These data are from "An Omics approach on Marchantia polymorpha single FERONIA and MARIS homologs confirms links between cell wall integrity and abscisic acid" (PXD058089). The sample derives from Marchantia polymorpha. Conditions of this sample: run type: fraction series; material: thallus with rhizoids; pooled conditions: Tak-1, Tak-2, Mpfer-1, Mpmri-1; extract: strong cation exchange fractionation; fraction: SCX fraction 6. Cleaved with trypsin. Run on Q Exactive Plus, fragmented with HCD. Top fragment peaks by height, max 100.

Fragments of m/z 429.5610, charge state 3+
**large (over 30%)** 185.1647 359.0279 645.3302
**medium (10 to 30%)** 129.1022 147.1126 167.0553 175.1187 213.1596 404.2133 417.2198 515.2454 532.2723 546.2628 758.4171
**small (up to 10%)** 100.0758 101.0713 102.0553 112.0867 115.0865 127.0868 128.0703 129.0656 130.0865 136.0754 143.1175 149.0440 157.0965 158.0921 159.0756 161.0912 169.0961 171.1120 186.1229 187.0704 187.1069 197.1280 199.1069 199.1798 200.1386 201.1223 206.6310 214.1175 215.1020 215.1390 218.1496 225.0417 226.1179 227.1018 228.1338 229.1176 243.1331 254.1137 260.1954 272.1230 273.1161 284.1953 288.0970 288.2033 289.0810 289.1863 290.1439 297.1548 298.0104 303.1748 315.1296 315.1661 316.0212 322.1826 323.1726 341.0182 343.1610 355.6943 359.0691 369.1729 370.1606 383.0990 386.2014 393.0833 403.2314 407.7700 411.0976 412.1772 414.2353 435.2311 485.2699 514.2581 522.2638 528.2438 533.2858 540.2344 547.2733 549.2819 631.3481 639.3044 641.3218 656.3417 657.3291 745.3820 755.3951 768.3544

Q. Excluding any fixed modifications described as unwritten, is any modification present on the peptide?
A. No modifications to list.

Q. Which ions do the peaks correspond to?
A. y1-18 at 129.1022 | y5 at 532.2723 | y1 at 147.1126 | y4 at 404.2133 | y5-17 at 515.2454 | imm Q at 101.0713 | y2 at 218.1496 | y1-17 at 130.0865 | b4 at 414.2353 | b7 at 656.3417 | y3 at 289.1863 | y5-18 at 514.2581 | b2 at 200.1386 | b7-17 at 639.3044 | b4-17^2 at 199.1069 | y2-17 at 201.1223 | b3-18 at 297.1548 | b5 at 485.2699 | b3 at 315.1661 | y4-18 at 386.2014 | y7 at 745.3820

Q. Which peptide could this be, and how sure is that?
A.
  AKDVAGNVQDAAK | 0.99